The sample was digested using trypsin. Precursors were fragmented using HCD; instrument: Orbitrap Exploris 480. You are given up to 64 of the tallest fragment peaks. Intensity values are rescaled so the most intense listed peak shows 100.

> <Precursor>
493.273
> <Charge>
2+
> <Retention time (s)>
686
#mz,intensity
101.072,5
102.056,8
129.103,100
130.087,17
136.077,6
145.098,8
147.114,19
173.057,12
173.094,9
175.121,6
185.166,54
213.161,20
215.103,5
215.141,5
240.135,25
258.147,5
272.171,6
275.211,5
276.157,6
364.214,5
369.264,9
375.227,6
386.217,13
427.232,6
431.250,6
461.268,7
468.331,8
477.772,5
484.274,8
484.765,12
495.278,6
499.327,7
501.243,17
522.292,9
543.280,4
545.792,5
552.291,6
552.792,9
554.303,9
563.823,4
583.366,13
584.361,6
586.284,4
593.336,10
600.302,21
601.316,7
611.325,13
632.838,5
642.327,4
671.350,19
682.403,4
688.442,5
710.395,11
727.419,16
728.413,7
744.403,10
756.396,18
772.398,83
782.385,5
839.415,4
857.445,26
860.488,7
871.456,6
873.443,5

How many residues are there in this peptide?
8 amino acid residues.

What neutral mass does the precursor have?
Result 984.531 Da; calc: (m/z − 1.00728) × 2.

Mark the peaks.
- 147.114: y1
- 276.157: y2
- 375.227: y3
- 522.292: y4
- 593.336: y5
- 756.396: y6
- 857.445: y7
- 611.325: b5
- 710.395: b6
- 129.103: y1-H2O
- 130.087: y1-NH3
- 258.147: y2-H2O
- 484.274: p-H2O^2
- 484.765: p-NH3^2
- 102.056: immonium E
- 136.077: immonium Y

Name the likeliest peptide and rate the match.
KTYAFVEK
Match confidence: confident, 99%

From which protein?
GAF domain-containing protein (C3Y92_08350, A0A4P6HMN4, Solidesulfovibrio carbinolicus), residues 115 to 122.

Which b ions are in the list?
b5 and b6.

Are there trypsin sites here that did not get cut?
The number of missed sites is 1: after K1.